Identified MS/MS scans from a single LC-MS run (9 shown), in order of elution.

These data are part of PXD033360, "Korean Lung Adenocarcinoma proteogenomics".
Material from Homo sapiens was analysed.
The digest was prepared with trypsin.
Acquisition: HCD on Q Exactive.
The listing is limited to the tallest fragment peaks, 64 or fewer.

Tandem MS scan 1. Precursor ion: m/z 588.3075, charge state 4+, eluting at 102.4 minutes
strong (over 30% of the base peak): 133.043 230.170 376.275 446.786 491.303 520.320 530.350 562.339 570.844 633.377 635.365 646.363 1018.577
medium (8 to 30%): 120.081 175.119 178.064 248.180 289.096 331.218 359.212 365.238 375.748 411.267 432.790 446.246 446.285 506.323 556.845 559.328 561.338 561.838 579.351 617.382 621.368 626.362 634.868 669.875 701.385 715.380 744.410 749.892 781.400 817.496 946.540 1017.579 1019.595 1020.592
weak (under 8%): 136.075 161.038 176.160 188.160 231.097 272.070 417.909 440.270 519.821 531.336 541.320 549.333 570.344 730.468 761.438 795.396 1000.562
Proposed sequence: [TMT6plex]-YK[TMT6plex]AAFTEC[Carbamidomethyl]C[Carbamidomethyl]QAADK[TMT6plex] (prob. 99%)
Modifications: a TMT 6/10/11-plex tag on the N-terminus, a TMT 6/10/11-plex tag on K2, carbamidomethylation on C8, carbamidomethylation on C9 and a TMT 6/10/11-plex tag on K14 | Mass error: -2.4 ppm | Order not fixed by the main ion series: Y1-K2
Peak identities: {"120.08": "F immonium", "133.04": "C(cam) immonium", "136.08": "Y immonium", "230.17": "intact tag", "231.10": "int TE", "289.10": "int C[Carbamidomethyl]Q", "365.24": "a1", "375.75": "b2^2", "376.28": "y1", "411.27": "b3^2", "446.79": "b4^2", "491.30": "y2", "520.32": "b5^2", "561.84": "b6-H2O^2", "562.34": "y3", "570.84": "b6^2", "626.36": "b7-H2O^2", "633.38": "y4", "635.37": "b7^2", "715.38": "b8^2", "744.41": "y5-NH3", "761.44": "y5", "795.40": "b9^2"}

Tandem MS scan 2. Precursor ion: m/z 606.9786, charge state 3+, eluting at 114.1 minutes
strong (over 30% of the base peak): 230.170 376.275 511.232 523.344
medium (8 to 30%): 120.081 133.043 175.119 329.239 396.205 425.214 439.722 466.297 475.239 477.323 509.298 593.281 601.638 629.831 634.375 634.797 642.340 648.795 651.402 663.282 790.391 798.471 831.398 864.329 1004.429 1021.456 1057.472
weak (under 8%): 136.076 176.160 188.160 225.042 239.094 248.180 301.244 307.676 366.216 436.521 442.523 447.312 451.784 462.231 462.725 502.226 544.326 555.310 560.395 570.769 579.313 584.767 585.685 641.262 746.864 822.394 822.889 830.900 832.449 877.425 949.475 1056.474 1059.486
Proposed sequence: [TMT6plex]-REGSC[Carbamidomethyl]SDFQFK[TMT6plex] (prob. 90%)
Modifications: a TMT 6/10/11-plex tag on the N-terminus, carbamidomethylation on C5 and a TMT 6/10/11-plex tag on K11 | Mass error: +0.2 ppm | Order not fixed by the main ion series: R1-D7
Peak identities: {"120.08": "F immonium", "133.04": "C(cam) immonium", "230.17": "intact tag", "376.28": "y1", "502.23": "b7-H2O^2", "511.23": "b7^2", "523.34": "y2", "555.31": "b3-NH3", "584.77": "b8^2", "634.38": "y3-NH3", "642.34": "b4-NH3", "648.80": "b9^2", "651.40": "y3", "798.47": "y4", "1004.43": "b7-NH3", "1021.46": "b7"}

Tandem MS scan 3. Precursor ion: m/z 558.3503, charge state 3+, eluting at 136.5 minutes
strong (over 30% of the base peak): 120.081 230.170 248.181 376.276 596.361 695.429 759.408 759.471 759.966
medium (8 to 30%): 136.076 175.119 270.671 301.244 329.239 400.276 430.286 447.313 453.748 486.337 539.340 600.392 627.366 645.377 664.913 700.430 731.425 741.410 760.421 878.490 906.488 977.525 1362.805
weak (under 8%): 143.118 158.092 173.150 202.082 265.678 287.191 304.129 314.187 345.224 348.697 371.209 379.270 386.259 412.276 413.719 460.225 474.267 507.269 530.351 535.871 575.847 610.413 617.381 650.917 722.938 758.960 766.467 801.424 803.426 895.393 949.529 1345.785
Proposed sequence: [TMT6plex]-GLK[TMT6plex]LTVEEAVR (prob. 90%)
Modifications: a TMT 6/10/11-plex tag on the N-terminus and a TMT 6/10/11-plex tag on K3 | Mass error: +0.1 ppm | Order not fixed by the main ion series: none
Peak identities: {"158.09": "y1-NH3", "175.12": "y1", "230.17": "intact tag", "287.19": "b1", "345.22": "y3", "379.27": "b3^2", "400.28": "b2", "474.27": "y4", "486.34": "b5^2", "535.87": "b6^2", "600.39": "b7^2", "664.91": "b8^2", "700.43": "b9^2", "803.43": "y7"}
Looks chimeric with: [TMT6plex]-VTQSNFAVGYK[TMT6plex] [z=3] - y1 376.28, b2 430.29, y2 539.34, y3 596.36, b4 645.38, y4 695.43, y5 766.47, b6 906.49, b7 977.53

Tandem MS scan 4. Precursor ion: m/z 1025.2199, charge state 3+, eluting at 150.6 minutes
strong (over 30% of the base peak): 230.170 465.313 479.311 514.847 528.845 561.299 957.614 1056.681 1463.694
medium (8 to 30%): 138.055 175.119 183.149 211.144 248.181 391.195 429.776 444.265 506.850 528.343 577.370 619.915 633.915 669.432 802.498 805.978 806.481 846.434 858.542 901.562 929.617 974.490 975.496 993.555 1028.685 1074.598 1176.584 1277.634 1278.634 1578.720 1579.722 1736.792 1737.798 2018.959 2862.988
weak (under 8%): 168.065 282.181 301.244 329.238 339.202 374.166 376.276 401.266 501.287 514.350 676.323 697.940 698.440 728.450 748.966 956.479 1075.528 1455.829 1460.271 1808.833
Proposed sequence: [TMT6plex]-VDK[TMT6plex]GVVPLAGTDGETTTQGLDGLSER (prob. 99%)
Modifications: a TMT 6/10/11-plex tag on the N-terminus and a TMT 6/10/11-plex tag on K3 | Mass error: +1.1 ppm | Order not fixed by the main ion series: G13-E14, G19-L20, G22-L23, S24-E25
Peak identities: {"175.12": "y1", "183.15": "int PL-CO", "211.14": "int PL", "230.17": "intact tag", "282.18": "int PLA", "301.24": "a1", "329.24": "b1", "339.20": "int PLAG", "374.17": "y3-NH3", "391.20": "y3", "401.27": "b3^2", "429.78": "b4^2", "444.27": "b2", "479.31": "b5^2", "528.85": "b6^2", "561.30": "y5", "577.37": "b7^2", "633.92": "b8^2", "669.43": "b9^2", "676.32": "y6", "697.94": "b10^2", "698.44": "b10^2 13C", "805.98": "b12^2", "846.43": "y8", "858.54": "b4", "929.62": "a5", "956.48": "y9-H2O", "957.61": "b5", "974.49": "y9", "975.50": "y9 13C", "1028.69": "a6", "1056.68": "b6", "1075.53": "y10", "1176.58": "y11", "1277.63": "y12", "1278.63": "y12 13C", "1463.69": "y14", "1578.72": "y15", "1579.72": "y15 13C", "1736.79": "y17", "1737.80": "y17 13C"}

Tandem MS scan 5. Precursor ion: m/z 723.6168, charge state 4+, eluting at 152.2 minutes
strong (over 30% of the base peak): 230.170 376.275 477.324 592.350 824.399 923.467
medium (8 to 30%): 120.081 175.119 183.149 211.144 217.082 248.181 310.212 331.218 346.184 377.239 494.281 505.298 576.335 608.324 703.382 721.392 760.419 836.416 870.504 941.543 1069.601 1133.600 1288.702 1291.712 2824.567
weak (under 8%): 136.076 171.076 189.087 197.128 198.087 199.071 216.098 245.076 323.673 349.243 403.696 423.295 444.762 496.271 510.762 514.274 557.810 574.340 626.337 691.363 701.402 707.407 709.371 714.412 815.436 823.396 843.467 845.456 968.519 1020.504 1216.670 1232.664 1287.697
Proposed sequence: [TMT6plex]-TYNTDVPLVLM[Oxidation]NSFNTDEDTK[TMT6plex] (prob. 99%)
Modifications: a TMT 6/10/11-plex tag on the N-terminus, oxidation on M11 and a TMT 6/10/11-plex tag on K21 | Mass error: +2.4 ppm | Order not fixed by the main ion series: P7-L8, L10-T16
Peak identities: {"120.08": "F immonium", "136.08": "Y immonium", "183.15": "int PL-CO", "189.09": "int TD-CO", "197.13": "int VP", "198.09": "int NT-H2O", "199.07": "int TD-H2O", "211.14": "int PL", "216.10": "int NT", "217.08": "int TD", "230.17": "intact tag", "245.08": "int DE", "310.21": "int VPL", "331.22": "b1", "376.28": "y1", "423.30": "int PLVL", "477.32": "y2", "494.28": "b2", "574.34": "y3-H2O", "592.35": "y3", "608.32": "b3", "691.36": "b4-H2O", "703.38": "y4-H2O", "709.37": "b4", "721.39": "y4", "824.40": "b5", "836.42": "y5", "923.47": "b6", "1133.60": "b8", "1232.66": "b9"}

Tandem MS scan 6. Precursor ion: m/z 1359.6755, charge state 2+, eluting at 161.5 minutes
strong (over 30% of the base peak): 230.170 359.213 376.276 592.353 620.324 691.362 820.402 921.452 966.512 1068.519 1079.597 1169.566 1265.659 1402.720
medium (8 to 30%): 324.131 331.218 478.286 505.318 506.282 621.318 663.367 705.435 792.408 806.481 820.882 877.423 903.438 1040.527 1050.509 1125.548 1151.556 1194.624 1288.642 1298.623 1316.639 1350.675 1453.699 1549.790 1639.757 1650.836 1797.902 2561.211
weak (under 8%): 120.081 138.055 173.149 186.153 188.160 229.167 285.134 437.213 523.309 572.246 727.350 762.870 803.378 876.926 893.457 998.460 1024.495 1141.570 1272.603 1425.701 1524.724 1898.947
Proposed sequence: [TMT6plex]-EFNAETFTFHADIC[Carbamidomethyl]TLSEK[TMT6plex] (prob. 99%)
Modifications: a TMT 6/10/11-plex tag on the N-terminus, carbamidomethylation on C14 and a TMT 6/10/11-plex tag on K19 | Mass error: -1.8 ppm | Order not fixed by the main ion series: none
Peak identities: {"120.08": "F immonium", "230.17": "intact tag", "285.13": "int FH", "324.13": "int HAD", "331.22": "a1", "359.21": "b1", "376.28": "y1", "437.21": "int HADI", "478.29": "a2", "505.32": "y2", "506.28": "b2", "592.35": "y3", "620.32": "b3", "663.37": "a4", "691.36": "b4", "705.44": "y4", "727.35": "b10^2", "762.87": "b11^2", "792.41": "a5", "803.38": "b5-NH3", "806.48": "y5", "820.40": "b5", "876.93": "b13^2", "893.46": "a6", "903.44": "b6-H2O", "921.45": "b6", "966.51": "y6", "998.46": "b15-H2O^2", "1040.53": "a7", "1050.51": "b7-H2O", "1068.52": "b7", "1079.60": "y7", "1141.57": "a8", "1151.56": "b8-H2O", "1169.57": "b8", "1194.62": "y8", "1265.66": "y9", "1288.64": "a9", "1298.62": "b9-H2O", "1316.64": "b9", "1350.68": "prec-H2O^2", "1402.72": "y10", "1425.70": "a10", "1453.70": "b10", "1524.72": "b11", "1549.79": "y11", "1639.76": "b12", "1650.84": "y12", "1797.90": "y13", "1898.95": "y14"}

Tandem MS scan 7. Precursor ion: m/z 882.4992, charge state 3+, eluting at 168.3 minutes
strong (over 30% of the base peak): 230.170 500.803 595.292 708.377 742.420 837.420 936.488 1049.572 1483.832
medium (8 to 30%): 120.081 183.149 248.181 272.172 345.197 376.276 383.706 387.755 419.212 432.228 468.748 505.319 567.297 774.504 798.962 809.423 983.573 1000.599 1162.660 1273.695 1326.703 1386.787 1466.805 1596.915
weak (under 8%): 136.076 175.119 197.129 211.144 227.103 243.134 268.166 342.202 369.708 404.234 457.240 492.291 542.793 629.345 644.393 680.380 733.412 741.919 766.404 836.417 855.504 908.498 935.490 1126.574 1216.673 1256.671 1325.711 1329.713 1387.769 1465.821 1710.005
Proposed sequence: [TMT6plex]-DSYIEVLLPLGSEPELREK[TMT6plex] (prob. 99%)
Modifications: a TMT 6/10/11-plex tag on the N-terminus and a TMT 6/10/11-plex tag on K19 | Mass error: +1.1 ppm | Order not fixed by the main ion series: S12-E13, P14-E15, L16-R17
Peak identities: {"136.08": "Y immonium", "183.15": "int LP-CO", "211.14": "int LP", "227.10": "int EP", "230.17": "intact tag", "243.13": "int IE", "268.17": "int PLG", "342.20": "int IEV", "345.20": "b1", "376.28": "y1", "387.76": "y4^2", "404.23": "a2", "432.23": "b2", "492.29": "y6-NH3^2", "500.80": "y6^2", "505.32": "y2", "567.30": "a3", "595.29": "b3", "644.39": "y3-NH3", "680.38": "a4", "708.38": "b4", "733.41": "y11-H2O^2", "742.42": "y11^2", "774.50": "y4", "798.96": "y12^2", "809.42": "a5", "837.42": "b5", "855.50": "y13^2", "908.50": "a6", "936.49": "b6", "983.57": "y6-NH3", "1000.60": "y6", "1049.57": "b7", "1162.66": "b8", "1216.67": "y8", "1256.67": "y9-NH3", "1273.70": "y9", "1386.79": "y10", "1465.82": "y11-H2O", "1466.81": "y11-NH3", "1483.83": "y11", "1596.92": "y12", "1710.01": "y13"}

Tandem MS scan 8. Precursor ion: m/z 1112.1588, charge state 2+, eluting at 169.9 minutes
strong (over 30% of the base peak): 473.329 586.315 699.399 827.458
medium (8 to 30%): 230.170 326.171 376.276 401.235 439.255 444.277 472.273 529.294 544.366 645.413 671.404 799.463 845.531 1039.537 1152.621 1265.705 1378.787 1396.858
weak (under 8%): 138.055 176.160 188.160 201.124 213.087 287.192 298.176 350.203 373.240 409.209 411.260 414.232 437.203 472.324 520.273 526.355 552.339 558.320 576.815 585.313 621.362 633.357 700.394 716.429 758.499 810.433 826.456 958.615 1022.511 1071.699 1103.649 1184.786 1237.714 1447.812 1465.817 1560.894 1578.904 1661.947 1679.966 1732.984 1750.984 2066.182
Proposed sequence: [TMT6plex]-GNAGGIQPDLLISLTAPK[TMT6plex] (prob. 99%)
Modifications: a TMT 6/10/11-plex tag on the N-terminus and a TMT 6/10/11-plex tag on K18 | Mass error: -0.4 ppm | Order not fixed by the main ion series: P8-D9
Peak identities: {"201.12": "int IS", "213.09": "int PD", "230.17": "intact tag", "287.19": "b1", "326.17": "int PDL", "373.24": "a2", "376.28": "y1", "401.24": "b2", "439.26": "int PDLL", "444.28": "a3", "472.27": "b3", "473.33": "y2", "526.36": "y3-H2O", "529.29": "b4", "544.37": "y3", "552.34": "int PDLLI", "558.32": "a5", "586.32": "b5", "645.41": "y4", "671.40": "a6", "699.40": "b6", "758.50": "y5", "799.46": "a7", "810.43": "b7-NH3", "827.46": "b7", "845.53": "y6", "958.62": "y7", "1022.51": "b9-NH3", "1039.54": "b9", "1071.70": "y8", "1103.65": "prec-NH3^2", "1152.62": "b10", "1184.79": "y9", "1237.71": "a11", "1265.71": "b11", "1378.79": "b12", "1396.86": "y11", "1447.81": "b13-H2O", "1465.82": "b13", "1560.89": "b14-H2O", "1578.90": "b14", "1661.95": "b15-H2O", "1679.97": "b15", "1732.98": "b16-H2O", "1750.98": "b16"}

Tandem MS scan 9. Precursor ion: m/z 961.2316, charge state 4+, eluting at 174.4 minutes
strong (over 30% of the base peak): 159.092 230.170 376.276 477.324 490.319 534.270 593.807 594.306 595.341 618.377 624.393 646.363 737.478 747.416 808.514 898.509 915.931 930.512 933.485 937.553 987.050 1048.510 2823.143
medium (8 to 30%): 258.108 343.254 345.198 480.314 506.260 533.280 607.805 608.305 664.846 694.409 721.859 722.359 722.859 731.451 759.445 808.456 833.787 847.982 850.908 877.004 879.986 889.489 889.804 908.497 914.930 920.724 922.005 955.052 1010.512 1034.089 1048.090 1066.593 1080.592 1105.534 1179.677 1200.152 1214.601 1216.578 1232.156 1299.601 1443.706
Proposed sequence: [TMT6plex]-DSTLIM[Oxidation]QLLRDNLTLWTSDM[Oxidation]QGDGEEQNK[TMT6plex] (prob. 98%)
Modifications: a TMT 6/10/11-plex tag on the N-terminus, oxidation on M6, oxidation on M20 and a TMT 6/10/11-plex tag on K29 | Mass error: +1.5 ppm | Order not fixed by the main ion series: S2-T3, M6-L13, W16-Q21, G24-E25
Peak identities: {"159.09": "W immonium", "230.17": "intact tag", "345.20": "b1", "376.28": "y1", "490.32": "y2", "533.28": "b3", "618.38": "y3", "646.36": "b4", "731.45": "a5", "747.42": "y4", "759.45": "b5", "879.99": "b13^2", "930.51": "b14^2", "933.49": "y6", "987.05": "b15^2", "1048.51": "y7", "1105.53": "y8"}
Looks chimeric with: [TMT6plex]-LHDVNSDGFLDEQELEALFTK[TMT6plex] [z=3] - y2 477.32, b2 480.31, b3 595.34, y3 624.39, b4 694.41, y4 737.48, b5 808.46, y5 808.51, y6 937.55, b7 1010.51, y8 1179.68, b9 1214.60